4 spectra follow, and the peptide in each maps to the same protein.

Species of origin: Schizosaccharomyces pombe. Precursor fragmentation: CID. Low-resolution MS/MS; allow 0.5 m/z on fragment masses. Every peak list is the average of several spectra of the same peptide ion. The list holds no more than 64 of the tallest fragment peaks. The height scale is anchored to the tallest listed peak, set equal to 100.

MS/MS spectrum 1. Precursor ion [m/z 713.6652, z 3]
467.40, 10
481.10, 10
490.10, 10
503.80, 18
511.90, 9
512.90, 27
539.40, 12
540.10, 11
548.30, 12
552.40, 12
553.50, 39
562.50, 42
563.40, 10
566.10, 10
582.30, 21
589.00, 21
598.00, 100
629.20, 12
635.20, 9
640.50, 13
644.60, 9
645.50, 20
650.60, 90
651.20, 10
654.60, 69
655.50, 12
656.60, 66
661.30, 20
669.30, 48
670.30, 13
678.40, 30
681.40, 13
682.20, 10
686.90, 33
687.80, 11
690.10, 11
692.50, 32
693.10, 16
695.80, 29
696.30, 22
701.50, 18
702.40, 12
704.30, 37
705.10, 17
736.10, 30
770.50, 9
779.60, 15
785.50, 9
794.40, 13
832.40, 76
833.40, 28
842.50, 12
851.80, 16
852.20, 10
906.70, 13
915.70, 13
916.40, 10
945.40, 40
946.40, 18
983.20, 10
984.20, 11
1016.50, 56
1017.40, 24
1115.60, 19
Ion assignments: 582.30 = y4; 669.30 = y5 +S; 832.40 = y6 +Y; 945.40 = y7 +I; 1016.50 = y8 +A; 1115.60 = y9 +V; 794.40 = y13^2; 915.70 = y15^2 +EL; 984.20 = y16^2 +H; 656.60 = y16^3; 552.40 = b5; 512.90 = b9^2; 562.50 = b10^2 +V; 598.00 = b11^2 +A; 654.60 = b12^2 +I; 736.10 = b13^2 +Y; 779.60 = b14^2 +S; 983.20 = b17^2 +YED; 553.50 = b10-18^2; 670.30 = y5 isotope; 833.40 = y6 isotope; 946.40 = y7 isotope; 1017.40 = y8 isotope
Interpretation: TAHELSM(+15.99)HTVAIYSYEDR
Certainty: 99%
Alternatives: none in contention

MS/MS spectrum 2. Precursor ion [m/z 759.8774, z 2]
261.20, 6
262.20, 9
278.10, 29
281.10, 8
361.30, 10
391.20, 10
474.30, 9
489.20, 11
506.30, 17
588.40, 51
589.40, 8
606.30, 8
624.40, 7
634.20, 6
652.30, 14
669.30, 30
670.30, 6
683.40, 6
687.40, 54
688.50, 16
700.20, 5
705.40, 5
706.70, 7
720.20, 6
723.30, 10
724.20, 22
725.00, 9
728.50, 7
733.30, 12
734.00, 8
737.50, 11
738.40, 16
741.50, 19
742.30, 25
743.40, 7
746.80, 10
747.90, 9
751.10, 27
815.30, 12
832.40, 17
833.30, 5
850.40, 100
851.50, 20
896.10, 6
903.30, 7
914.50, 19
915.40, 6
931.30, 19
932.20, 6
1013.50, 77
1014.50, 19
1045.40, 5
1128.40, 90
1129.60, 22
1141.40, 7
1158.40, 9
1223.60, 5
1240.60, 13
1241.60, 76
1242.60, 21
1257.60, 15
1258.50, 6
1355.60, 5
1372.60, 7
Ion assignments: 262.20 = y2 +DK; 361.30 = y3 +V; 474.30 = y4 +L; 588.40 = y5 +N; 687.40 = y6 +V; 850.40 = y7 +Y; 1013.50 = y8 +Y; 1128.40 = y9 +D; 1241.60 = y10 +L; 278.10 = b2 +YN; 391.20 = b3 +L; 506.30 = b4 +D; 669.30 = b5 +Y; 931.30 = b7 +YV; 1045.40 = b8 +N; 1158.40 = b9 +L; 1257.60 = b10 +V; 1372.60 = b11 +D; 1223.60 = y10-18; 261.20 = b2-17; 489.20 = b4-17; 652.30 = b5-17; 815.30 = b6-17; 1141.40 = b9-17; 1240.60 = b10-17; 832.40 = b6 or y7-18; 751.10 = precursor-18^2; 589.40 = y5 isotope; 688.50 = y6 isotope; 851.50 = y7 isotope; 932.20 = b7 isotope; 1014.50 = y8 isotope; 1129.60 = y9 isotope; 1242.60 = y10 isotope; 1258.50 = b10 isotope
Interpretation: YNLDYYVNLVDK
Certainty: 99%
Alternatives: none in contention

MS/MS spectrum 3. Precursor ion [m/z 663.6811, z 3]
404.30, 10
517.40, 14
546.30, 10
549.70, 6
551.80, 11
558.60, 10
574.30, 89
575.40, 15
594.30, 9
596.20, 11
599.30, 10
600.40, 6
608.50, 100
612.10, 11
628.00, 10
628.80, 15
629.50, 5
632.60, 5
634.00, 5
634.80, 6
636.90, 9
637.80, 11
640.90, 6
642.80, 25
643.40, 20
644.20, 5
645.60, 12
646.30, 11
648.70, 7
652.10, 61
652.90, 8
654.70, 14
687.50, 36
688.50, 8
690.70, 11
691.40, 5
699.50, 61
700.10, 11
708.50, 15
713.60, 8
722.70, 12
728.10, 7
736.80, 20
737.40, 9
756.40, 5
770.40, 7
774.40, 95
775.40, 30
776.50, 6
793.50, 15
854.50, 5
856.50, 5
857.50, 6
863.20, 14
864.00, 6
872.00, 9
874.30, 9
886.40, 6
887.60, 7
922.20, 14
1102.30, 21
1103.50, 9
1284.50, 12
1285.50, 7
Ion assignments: 404.30 = y4; 517.40 = y5 +I; 574.30 = y6 +G; 687.50 = y7 +L; 774.40 = y8 +S; 887.60 = y9 +L; 558.60 = y11^2 +NN; 722.70 = y14^2 +NDV; 872.00 = y17^2 +DAL; 546.30 = b5; 874.30 = b8 +NDV; 551.80 = b10^2 +NN; 608.50 = b11^2 +L; 652.10 = b12^2 +S; 708.50 = b13^2 +L; 736.80 = b14^2 +G; 793.50 = b15^2 +I; 886.40 = b17^2 +DA; 922.20 = b18^2 +A; 756.40 = y8-18; 856.50 = b8-18; 857.50 = b8-17; 642.80 = b12-18^2; 699.50 = b13-18^2; 728.10 = b14-18^2; 575.40 = y6 isotope; 688.50 = y7 isotope
Interpretation: VFDALNDVNNLSLGIDAAK
Certainty: 99%
Alternatives: none in contention

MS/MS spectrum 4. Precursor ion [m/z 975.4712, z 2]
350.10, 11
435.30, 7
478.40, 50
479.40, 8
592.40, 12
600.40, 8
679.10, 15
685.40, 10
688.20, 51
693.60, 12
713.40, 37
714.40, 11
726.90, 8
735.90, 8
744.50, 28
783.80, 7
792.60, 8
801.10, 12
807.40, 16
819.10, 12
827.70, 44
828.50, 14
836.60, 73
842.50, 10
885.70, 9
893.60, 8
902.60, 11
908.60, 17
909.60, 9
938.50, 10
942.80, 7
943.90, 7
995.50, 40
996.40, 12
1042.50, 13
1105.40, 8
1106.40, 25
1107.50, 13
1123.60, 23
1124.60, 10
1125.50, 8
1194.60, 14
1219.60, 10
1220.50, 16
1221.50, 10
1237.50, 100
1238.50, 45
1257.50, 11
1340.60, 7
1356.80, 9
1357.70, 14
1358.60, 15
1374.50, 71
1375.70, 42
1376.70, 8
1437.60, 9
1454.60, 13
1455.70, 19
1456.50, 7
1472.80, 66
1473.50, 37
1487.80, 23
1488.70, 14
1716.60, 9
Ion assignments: 478.40 = y4; 592.40 = y5 +N; 693.60 = y6 +T; 807.40 = y7 +N; 908.60 = y8 +T; 995.50 = y9 +S; 1123.60 = y10 +Q; 1237.50 = y11 +N; 1374.50 = y12 +H; 688.20 = y12^2; 1487.80 = y13 +L; 744.50 = y13^2; 801.10 = y14^2 +L; 836.60 = y15^2 +A; 350.10 = b3 +YDA; 713.40 = b6 +LLH; 1042.50 = b9 +NQS; 1257.50 = b11 +TN; 1358.60 = b12 +T; 1472.80 = b13 +N; 1716.60 = b15 +PF; 902.60 = b16^2 +S; 1219.60 = y11-18; 1357.70 = y12-17; 938.50 = b8-17; 1340.60 = b12-18; 1454.60 = b13-18; 1455.70 = b13-17; 435.30 = a4; 685.40 = a6; 827.70 = b7 or y15-18^2; 479.40 = y4 isotope; 714.40 = b6 isotope; 909.60 = y8 isotope; 996.40 = y9 isotope; 1124.60 = y10 isotope; 1238.50 = y11 isotope; 1375.70 = y12 isotope; 1456.50 = b13-17 isotope; 1488.70 = y13 isotope
Interpretation: YDALLHNQSTNTNPFSK
Certainty: 99%
Alternatives: none in contention

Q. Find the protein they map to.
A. Pyruvate carboxylase (pyr1, Q9UUE1).

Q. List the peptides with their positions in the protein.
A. YDALLHNQSTNTNPFSK (5-21), TAHELSMHTVAIYSYEDR (51-68), VFDALNDVNNLSLGIDAAK (683-701), YNLDYYVNLVDK (724-735).

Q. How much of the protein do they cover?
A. Coverage: 66 of 1185 residues, 6%.